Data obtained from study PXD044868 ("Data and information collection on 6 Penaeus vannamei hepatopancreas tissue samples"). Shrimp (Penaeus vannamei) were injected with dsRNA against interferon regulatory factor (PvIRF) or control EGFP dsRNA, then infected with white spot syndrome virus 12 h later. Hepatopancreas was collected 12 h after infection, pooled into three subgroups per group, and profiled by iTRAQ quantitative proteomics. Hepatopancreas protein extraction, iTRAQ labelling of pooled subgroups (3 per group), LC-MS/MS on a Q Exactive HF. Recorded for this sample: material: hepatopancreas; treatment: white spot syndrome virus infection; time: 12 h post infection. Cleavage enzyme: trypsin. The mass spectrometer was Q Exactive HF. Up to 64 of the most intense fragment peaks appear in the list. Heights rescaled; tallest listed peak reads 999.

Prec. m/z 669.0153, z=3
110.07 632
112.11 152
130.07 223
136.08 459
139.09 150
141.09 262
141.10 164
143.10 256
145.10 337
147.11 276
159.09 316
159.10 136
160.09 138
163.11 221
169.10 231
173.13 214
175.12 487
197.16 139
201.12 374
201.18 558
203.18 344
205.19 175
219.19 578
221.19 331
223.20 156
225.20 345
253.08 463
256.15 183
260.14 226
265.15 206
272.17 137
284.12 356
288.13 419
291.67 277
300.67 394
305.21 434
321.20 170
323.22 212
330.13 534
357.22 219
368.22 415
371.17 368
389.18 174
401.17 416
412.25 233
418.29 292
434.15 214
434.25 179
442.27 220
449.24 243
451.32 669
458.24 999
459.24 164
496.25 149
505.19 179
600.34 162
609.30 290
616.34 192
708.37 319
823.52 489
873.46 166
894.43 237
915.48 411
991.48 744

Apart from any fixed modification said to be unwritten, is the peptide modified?
Yes, record an iTRAQ 8-plex tag on the N-terminus.

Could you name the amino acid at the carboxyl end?
Arginine, symbol R.

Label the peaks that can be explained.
[(175.12, "y1"), (609.30, "y5"), (708.37, "y6"), (894.43, "y8"), (991.48, "y9"), (496.25, "y9 2+"), (442.27, "b1"), (265.15, "b2 2+"), (600.34, "b3"), (300.67, "b3 2+"), (357.22, "b4 2+"), (915.48, "b6"), (458.24, "b6 2+"), (256.15, "b2-H2O 2+"), (291.67, "b3-H2O 2+"), (449.24, "b6-H2O 2+"), (284.12, "int(PAD)"), (110.07, "H immonium")]

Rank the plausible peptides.
[iTRAQ8plex]-HSALSDVPADVFASER 99%

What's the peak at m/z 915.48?
The peak at m/z 915.48 is assigned to b6, which represents the first 6 residues (HSALSD), charge 1+.

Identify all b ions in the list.
b1, b2, b3, b4 and b6.

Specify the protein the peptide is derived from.
Disease resistance R13L4/SHOC-2-like LRR domain-containing protein (C7M84_017818, A0A423SJ11), residues 26 to 41.